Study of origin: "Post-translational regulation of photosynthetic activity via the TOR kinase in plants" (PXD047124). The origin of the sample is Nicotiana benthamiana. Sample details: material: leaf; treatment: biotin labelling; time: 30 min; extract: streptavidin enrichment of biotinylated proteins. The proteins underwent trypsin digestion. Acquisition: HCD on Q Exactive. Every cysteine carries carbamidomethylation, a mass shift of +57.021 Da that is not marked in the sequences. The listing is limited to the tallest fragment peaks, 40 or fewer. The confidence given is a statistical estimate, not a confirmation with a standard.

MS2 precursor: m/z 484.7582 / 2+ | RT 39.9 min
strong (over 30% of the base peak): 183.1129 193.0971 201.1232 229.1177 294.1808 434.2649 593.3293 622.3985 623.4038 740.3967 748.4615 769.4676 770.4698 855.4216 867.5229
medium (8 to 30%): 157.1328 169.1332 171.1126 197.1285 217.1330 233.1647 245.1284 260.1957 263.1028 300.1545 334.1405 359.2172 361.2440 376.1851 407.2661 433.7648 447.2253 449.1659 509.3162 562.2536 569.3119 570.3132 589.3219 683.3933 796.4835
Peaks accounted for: 294.18 -> y2 +FK; 407.27 -> y3 +L; 593.33 -> y5 +GE; 740.40 -> y6 +F; 855.42 -> y7 +D; 229.12 -> b2 +LD; 376.19 -> b3 +F; 562.25 -> b5 +GE; 201.12 -> a2; 300.15 -> int. GEL; 334.14 -> int. FGE; 447.23 -> int. FGEL; 449.17 -> int. DFGE
Plausible peptides: {"LDFGELFK": "near certain"}
Molecular formula: C47H69N9O13; Monoisotopic mass: 967.5015 Da; Matched intensity: 39%; Bond coverage: 5 of 7; Neutral mass: 967.502 Da; Residues the ladder does not order: G4-E5, F7-K8